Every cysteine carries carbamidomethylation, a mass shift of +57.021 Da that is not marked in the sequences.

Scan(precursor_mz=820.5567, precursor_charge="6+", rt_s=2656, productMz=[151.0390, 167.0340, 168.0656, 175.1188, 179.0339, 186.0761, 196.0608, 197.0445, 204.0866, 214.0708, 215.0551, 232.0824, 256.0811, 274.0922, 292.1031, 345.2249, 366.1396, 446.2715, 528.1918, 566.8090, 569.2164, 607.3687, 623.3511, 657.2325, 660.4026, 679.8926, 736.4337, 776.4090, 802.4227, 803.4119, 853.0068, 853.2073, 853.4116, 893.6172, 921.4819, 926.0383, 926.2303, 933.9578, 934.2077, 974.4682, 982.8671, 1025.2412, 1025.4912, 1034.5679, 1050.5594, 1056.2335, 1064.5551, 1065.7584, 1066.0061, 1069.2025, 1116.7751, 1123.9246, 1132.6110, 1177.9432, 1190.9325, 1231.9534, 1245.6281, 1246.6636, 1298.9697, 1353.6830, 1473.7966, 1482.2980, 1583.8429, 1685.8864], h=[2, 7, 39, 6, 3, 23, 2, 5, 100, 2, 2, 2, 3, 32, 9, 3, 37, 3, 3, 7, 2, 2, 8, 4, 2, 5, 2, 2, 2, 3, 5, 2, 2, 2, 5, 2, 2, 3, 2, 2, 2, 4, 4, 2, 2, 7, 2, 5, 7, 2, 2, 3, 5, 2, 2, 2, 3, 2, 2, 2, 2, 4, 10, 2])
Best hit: LSLHRPALEDLLLGSEAN[Glycan:HexNAc5Hex4NeuAc1]LTCTLTGLR [90%]
Modified residues: an N-glycan of composition HexNAc5Hex4NeuAc1 on N18
Precursor error: +0.4 ppm
Bond coverage: 12 of 26
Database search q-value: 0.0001
Measured neutral mass: 4917.297 Da
Residues whose order the peaks leave open: L1-R5, P6-D10, G14-N18, T20-C21, G25-L26
Marked peaks: 204.0866 [oxonium HexNAc] | 168.0656 [oxonium HexNAc-2H2O] | 366.1396 [oxonium HexHexNAc] | 274.0922 [oxonium NeuAc-H2O] | 186.0761 [oxonium HexNAc-H2O] | 1583.8429 [Y1++] | 292.1031 [oxonium NeuAc] | 623.3511 [b11++] | 1056.2335 [Y1+++] | 566.8090 [b10++] | 175.1188 [y1] | 921.4819 [y8] | 1132.6110 [b10] | 679.8926 [b12++] | 657.2325 [oxonium HexHexNAcNeuAc] | 1482.2980 [Y0++] | 1123.9246 [Y2+++] | 803.4119 [y15++] | 345.2249 [y3] | 446.2715 [y4] | 528.1918 [oxonium Hex2HexNAc] | 660.4026 [y6] | 607.3687 [b5] | 802.4227 [b22+++] | 736.4337 [b13++] | 1177.9432 [Y3+++] | 1034.5679 [y9] | 1231.9534 [Y4+++]

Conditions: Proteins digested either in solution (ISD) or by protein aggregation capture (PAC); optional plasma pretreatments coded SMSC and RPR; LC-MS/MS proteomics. Sample conditions: material: plasma. Enzyme: trypsin. Ion dissociation was performed by HCD.